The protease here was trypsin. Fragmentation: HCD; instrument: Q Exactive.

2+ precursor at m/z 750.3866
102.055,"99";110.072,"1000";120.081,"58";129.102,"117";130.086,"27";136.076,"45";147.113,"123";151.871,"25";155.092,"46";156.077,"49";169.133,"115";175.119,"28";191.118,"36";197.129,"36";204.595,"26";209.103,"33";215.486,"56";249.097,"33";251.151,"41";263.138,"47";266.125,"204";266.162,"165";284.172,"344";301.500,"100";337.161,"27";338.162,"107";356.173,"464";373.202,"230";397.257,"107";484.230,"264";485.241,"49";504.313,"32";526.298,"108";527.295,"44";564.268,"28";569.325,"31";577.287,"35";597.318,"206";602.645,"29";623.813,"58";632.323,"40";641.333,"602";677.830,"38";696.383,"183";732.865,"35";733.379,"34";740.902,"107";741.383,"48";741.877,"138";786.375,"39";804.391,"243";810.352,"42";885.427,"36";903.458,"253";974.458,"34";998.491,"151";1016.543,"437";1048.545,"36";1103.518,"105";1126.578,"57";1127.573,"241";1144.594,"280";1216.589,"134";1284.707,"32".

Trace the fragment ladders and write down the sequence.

A neutral mass of 1498.759 Da follows from the precursor at m/z 750.3866 with charge 2+.

Starting from water plus a proton (19.018), the y series reads from the C-terminus:
y1 147.113: +128.095 = K
y2 284.172: +137.059 = H
y3 397.257: +113.085 = L/I
y4 526.298: +129.041 = E
y5 641.333: +115.035 = D
y6 804.391: +163.058 = Y
y7 903.458: +99.067 = V
y8 1016.543: +113.085 = L/I
y9 1144.594: +128.051 = Q
Remainder from the last y ion to MH+: 355.17 = a stretch of undetermined residues

The b series is read from the N-terminus and starts from a proton (1.007):
b ion 356.173: +355.166 = a stretch of undetermined residues
b ion 484.230: +128.057 = Q
b ion 597.318: +113.088 = L/I
b ion 696.383: +99.065 = V
b ion 1103.518: +407.135 = a stretch of undetermined residues
b ion 1216.589: +113.071 = L/I
Delta (MH+ - H2O - last b): 265.17 = a gap that could be H + K

So far the sequence reads {355.166}QLVYDELHK, with masses in place of the unread parts. I and L are not distinguished.

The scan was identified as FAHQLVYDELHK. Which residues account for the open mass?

- FAH: calculated 355.164, observed 355.166
Its calculated mass is 1498.757 Da, and the precursor gives 1498.759.

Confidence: high, 99%
What each peak is:
ion	m/z
immonium H	110.072
y5	641.333
b3	356.173
y8	1016.543
y2	284.172
y9	1144.594
b4	484.230
y7	903.458
y6	804.391
y9-NH3	1127.573
b5	597.318
internal-HQ	266.125
b6	696.383
y2-H2O	266.162
p-NH3++	741.877
b10	1216.589
y1	147.113
y1-H2O	129.102
y4	526.298
y3	397.257
b3-H2O	338.162
b9	1103.518
immonium E	102.055
immonium F	120.081
y9-H2O	1126.578
p-H2O++	741.383
internal-VY	263.138
immonium Y	136.076
internal-LH	251.151
y10-H2O++	632.323
y6-H2O	786.375
a2	191.118
internal-AH	209.103
y1-NH3	130.086
internal-AHQ	337.161